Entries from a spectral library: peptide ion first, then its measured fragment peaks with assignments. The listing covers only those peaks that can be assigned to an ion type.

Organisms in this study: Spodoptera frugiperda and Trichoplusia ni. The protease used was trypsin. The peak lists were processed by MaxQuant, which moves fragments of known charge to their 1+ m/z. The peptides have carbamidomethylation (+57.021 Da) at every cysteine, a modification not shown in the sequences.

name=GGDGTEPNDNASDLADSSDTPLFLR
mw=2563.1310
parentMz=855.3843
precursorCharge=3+
'120.0810' '699' "imm. F",
'175.1195' '2233' "y(1)",
'203.0649' '702' "int(SD)",
'233.1642' '2405' "int(LF-CO)",
'261.1608' '2585' "int(LF)",
'288.2011' '731' "y(2)",
'327.1290' '880' "int(PND)",
'370.1369' '850' "b(5)-H2O",
'435.2718' '949' "y(3)",
'499.1776' '3725' "b(6)-H2O",
'645.4083' '9849' "y(5)",
'746.4600' '9144' "y(6)",
'861.4765' '4297' "y(7)",
'948.5099' '7327' "y(8)",
'1017.5325' '961' "y(9)-H2O",
'1035.5464' '7776' "y(9)",
'1132.5654' '3589' "y(10)-H2O",
'1150.5781' '9999' "y(10)",
'1221.6062' '3292' "y(11)",
'1230.4523' '4238' "b(13)",
'1449.7068' '1750' "y(13)"
Certainty: 99%

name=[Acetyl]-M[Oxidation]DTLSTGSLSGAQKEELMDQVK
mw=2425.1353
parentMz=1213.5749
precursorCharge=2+
'129.1021' '503' "y(1)-H2O",
'190.0532' '4235' "b(1)",
'342.1292' '2663' "b(3)-CH4SO",
'374.2402' '955' "y(3)",
'388.1174' '6376' "b(3)-H2O",
'406.1285' '6445' "b(3)",
'501.2005' '5371' "b(4)-H2O",
'519.2128' '4143' "b(4)",
'606.2514' '1055' "b(5)",
'733.3932' '1152' "y(6)",
'860.4397' '1305' "y(16)^2+",
'862.4384' '2568' "y(7)",
'954.4752' '1160' "y(18)^2+",
'991.4721' '2107' "y(8)",
'1119.5625' '3008' "y(9)",
'1205.0787' '1037' "prec-NH3^2+",
'1375.6862' '3427' "y(12)",
'1462.7305' '9999' "y(13)",
'1662.8240' '1241' "y(15)",
'1719.8770' '4465' "y(16)",
'1820.8926' '2900' "y(17)",
'1907.9312' '3098' "y(18)"
Certainty: 99%